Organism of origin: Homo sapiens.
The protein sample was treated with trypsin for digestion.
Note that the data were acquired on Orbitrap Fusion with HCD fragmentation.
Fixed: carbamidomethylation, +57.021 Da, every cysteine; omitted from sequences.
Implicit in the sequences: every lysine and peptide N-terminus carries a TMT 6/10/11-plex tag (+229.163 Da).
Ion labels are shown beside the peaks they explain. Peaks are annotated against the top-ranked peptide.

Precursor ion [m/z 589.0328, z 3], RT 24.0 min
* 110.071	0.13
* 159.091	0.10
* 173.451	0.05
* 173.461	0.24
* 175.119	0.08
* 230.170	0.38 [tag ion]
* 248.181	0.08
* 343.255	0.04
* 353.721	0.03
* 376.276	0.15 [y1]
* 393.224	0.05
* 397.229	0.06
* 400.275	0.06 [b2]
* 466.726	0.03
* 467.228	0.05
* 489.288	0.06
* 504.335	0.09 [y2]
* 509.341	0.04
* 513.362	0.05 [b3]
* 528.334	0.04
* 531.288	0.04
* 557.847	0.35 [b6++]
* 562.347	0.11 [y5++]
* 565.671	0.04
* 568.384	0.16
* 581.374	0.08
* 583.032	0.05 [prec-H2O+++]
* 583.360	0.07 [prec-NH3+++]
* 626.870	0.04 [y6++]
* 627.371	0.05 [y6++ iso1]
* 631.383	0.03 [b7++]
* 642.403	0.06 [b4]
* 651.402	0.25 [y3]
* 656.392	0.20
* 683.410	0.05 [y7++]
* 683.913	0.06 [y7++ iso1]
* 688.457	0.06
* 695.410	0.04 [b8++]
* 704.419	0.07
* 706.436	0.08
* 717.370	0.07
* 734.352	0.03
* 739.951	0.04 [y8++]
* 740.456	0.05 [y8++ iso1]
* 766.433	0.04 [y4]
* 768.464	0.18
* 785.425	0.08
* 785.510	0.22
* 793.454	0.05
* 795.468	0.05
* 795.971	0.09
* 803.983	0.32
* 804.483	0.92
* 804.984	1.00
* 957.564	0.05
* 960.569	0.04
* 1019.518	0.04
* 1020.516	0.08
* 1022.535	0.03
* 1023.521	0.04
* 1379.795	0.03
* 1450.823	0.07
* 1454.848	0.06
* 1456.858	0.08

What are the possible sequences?
GLLEKDFQK, probability 99%